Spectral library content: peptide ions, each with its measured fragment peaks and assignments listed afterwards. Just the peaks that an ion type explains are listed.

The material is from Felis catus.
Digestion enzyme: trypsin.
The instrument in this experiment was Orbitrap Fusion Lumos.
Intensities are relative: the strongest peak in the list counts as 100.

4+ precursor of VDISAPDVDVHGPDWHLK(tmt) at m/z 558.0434
(110.071,25%) "imm. H"
(159.076,7%) "internal-SA"
(159.091,7%) "imm. W"
(169.097,17%) "internal-AP"
(173.128,6%) "internal-IS-CO"
(183.112,13%) "internal-IS-H2O"
(185.092,6%) "internal-PD-CO"
(187.107,27%) "a2"
(201.123,41%) "internal-IS"
(213.087,34%) "internal-PD"
(215.102,32%) "b2"
(229.118,10%) "internal-DI"
(230.170,10%) "whole tag"
(298.139,16%) "internal-DIS-H2O"
(312.155,11%) "internal-PDV"
(313.713,23%) "y3 2+"
(316.150,7%) "internal-DIS"
(324.145,12%) "internal-WH"
(352.161,5%) "internal-DVH"
(376.275,57%) "y1"
(398.239,16%) "y4-NH3 2+"
(406.752,41%) "y4 2+"
(406.891,6%) "y8 3+"
(407.167,14%) "internal-HGPD"
(427.182,41%) "internal-PDVD"
(439.913,6%) "y9 3+"
(489.359,79%) "y2"
(511.279,6%) "y11 3+"
(512.793,15%) "y6 2+"
(526.250,11%) "internal-PDVDV"
(541.303,67%) "y7 2+"
(549.620,8%) "y12 3+"
(581.972,78%) "y13 3+"
(600.828,8%) "y8-H2O 2+"
(609.833,100%) "y8 2+"
(626.418,34%) "y3"
(659.366,31%) "y9 2+"
(663.309,15%) "internal-PDVDVH"
(716.880,43%) "y10 2+"
(766.414,27%) "y11 2+"
(812.496,30%) "y4"
(823.927,42%) "y12 2+"
(872.453,67%) "y13 2+"
(907.970,9%) "y14 2+"
(951.486,13%) "y15 2+"
(1024.577,22%) "y6"
(1081.597,46%) "y7"
(1218.655,13%) "y8"
P(correct): 0.99